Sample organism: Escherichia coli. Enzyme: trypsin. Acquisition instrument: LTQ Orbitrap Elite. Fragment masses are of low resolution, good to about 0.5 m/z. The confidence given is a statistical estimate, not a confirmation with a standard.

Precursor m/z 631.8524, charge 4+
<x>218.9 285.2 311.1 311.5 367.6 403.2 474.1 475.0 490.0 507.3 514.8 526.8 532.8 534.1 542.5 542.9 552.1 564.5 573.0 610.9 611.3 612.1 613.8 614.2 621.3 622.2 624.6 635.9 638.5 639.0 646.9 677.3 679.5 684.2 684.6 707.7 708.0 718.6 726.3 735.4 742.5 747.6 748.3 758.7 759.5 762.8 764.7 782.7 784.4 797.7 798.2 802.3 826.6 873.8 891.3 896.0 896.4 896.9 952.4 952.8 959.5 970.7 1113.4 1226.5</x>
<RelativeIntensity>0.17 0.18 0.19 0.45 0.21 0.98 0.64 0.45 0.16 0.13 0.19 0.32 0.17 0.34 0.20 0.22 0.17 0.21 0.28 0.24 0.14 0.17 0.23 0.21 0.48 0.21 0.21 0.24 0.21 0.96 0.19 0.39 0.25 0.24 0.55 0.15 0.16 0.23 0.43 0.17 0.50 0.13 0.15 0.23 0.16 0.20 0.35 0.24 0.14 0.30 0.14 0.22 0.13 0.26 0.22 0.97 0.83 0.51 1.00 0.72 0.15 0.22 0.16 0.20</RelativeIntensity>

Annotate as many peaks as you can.
m/z 403.2: y3+
m/z 474.1: y4+
m/z 621.3: y5+
m/z 311.5: y5++
m/z 367.6: y6++
m/z 742.5: y13++
m/z 613.8: b11++
m/z 677.3: b12++
m/z 797.7: b14++
m/z 896.0: b16++
m/z 952.4: b17++
m/z 684.6: b18+++
m/z 622.2: y5+ M+1

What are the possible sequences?
AYDQVLHDVAIQKLPVLFAIDR
Match probability: 99%

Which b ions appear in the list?
b11, b12, b14, b16, b17 and b18.